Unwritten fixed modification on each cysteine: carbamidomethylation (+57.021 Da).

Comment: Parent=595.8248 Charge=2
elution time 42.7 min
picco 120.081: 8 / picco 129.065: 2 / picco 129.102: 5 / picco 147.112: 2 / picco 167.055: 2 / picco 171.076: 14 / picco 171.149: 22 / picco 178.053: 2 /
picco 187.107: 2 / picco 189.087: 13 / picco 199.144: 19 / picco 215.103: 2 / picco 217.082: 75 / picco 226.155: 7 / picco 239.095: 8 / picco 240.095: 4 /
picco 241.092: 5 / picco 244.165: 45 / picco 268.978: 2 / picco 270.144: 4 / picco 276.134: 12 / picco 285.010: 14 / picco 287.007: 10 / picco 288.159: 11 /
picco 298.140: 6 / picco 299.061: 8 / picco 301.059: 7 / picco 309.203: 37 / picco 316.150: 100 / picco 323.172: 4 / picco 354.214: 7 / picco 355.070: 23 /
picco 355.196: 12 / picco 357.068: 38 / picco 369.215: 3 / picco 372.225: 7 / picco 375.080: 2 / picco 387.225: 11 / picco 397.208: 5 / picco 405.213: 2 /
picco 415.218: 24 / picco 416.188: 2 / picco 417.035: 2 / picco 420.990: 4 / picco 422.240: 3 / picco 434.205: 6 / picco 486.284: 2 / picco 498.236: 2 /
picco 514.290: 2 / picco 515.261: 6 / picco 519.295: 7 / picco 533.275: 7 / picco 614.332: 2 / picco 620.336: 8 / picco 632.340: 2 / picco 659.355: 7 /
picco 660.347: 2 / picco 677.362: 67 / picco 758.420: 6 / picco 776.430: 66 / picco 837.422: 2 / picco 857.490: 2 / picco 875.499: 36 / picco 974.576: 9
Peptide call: TDVVVGTFQPK (confidence 0.99)
Molecular formula: C54H87N13O17 | Calculated monoisotopic mass: 1189.6343 Da | Error: +0.6 ppm | Explained intensity: 72% | Backbone bonds with an ion: 9 of 10 | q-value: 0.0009 | Measured neutral mass: 1189.635 Da | Stretches of unproven order: T1-D2
Fragment ions: 120.081 -> immonium F, 129.102 -> y1-H2O, 147.112 -> y1, 171.149 -> internal-VV-CO, 187.107 -> internal-DV-CO, 189.087 -> a2, 199.144 -> internal-VV, 215.103 -> internal-DV, 217.082 -> b2, 226.155 -> y2-H2O, 244.165 -> y2, 276.134 -> internal-FQ, 288.159 -> a3, 298.140 -> b3-H2O, 316.150 -> b3, 354.214 -> y3-H2O, 355.196 -> y3-NH3, 372.225 -> y3, 387.225 -> a4, 397.208 -> b4-H2O, 405.213 -> internal-VGTF, 415.218 -> b4, 434.205 -> internal-GTFQ, 514.290 -> b5, 519.295 -> y4, 620.336 -> y5, 659.355 -> y6-H2O, 677.362 -> y6, 758.420 -> y7-H2O, 776.430 -> y7, 857.490 -> y8-H2O, 875.499 -> y8

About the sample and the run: The proteins packaged in purified particles of medusavirus, a large DNA virus from hot spring water that infects Acanthamoeba, were identified. A single shotgun proteomics run of the purified virions was acquired. Sample details: organism: Medusavirus; material: purified virus particles; extract: whole virion proteins, tryptic digest; genome: AP018495. The peptides result from digestion with trypsin. Note that the instrument was Q Exactive Plus.